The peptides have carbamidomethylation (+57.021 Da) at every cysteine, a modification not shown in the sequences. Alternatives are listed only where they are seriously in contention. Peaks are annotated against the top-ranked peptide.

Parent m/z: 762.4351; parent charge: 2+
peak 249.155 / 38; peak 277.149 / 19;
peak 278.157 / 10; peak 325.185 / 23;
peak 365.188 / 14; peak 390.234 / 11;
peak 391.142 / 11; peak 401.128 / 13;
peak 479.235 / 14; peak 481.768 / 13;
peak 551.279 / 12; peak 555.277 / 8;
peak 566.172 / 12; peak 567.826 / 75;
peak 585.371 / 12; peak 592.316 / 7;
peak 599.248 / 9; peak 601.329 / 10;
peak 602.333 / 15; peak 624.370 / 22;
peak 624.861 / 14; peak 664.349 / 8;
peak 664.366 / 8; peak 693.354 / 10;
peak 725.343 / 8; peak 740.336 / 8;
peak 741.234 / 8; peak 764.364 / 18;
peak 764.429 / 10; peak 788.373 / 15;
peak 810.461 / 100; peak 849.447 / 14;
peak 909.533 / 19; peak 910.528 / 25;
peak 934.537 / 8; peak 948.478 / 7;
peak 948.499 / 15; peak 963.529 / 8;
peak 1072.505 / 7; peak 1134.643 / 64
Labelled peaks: 810.461 -> y7; 909.533 -> y8; 1134.643 -> y10; 567.826 -> y10++; 624.370 -> y11++; 277.149 -> b2; 390.234 -> b3; 249.155 -> a2; 325.185 -> int(PQV); 551.279 -> int(PQVPE)
Sequence: IYIPQVPEPQVIK
Certainty: strong
Other candidates: none
PTMs: none
Elemental formula: C73H118N16O19
Calculated monoisotopic mass: 1522.8759 Da
Cleavages seen: 4 of 12
Order not shown by the fragments: I1-Y2, P4-Q5, P7-K13

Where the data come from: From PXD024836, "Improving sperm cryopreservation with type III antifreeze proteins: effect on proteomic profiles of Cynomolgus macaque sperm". Sample conditions: organism: Macaca fascicularis; material: sperm. Proteins were proteolysed with trypsin. The experiment used timsTOF Pro as its mass spectrometer.